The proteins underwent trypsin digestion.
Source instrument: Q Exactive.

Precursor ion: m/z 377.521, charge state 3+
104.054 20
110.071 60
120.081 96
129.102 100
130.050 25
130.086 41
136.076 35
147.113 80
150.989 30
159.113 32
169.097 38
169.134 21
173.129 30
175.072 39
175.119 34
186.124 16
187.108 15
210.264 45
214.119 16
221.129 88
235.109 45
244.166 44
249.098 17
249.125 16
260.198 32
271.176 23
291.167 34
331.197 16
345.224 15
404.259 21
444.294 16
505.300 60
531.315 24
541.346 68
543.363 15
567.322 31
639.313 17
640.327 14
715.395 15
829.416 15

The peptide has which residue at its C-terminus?
Lysine, written K.

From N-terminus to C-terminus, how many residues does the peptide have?
It has 9 residues.

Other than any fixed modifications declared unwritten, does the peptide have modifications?
The answer is no.

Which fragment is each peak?
y(1) +K (147.11), y(3) +TR (404.26), y(4) +Y (567.32), y(6) +DF (829.42), y(1)-H2O (129.10), y(1)-NH3 (130.09), a(2) (175.07), imm. F (120.08), imm. Y (136.08)

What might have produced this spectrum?
DSVDFYTRK - 98%

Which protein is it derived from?
Malonate-semialdehyde dehydrogenase (iolA, P42412), residues 466 to 474.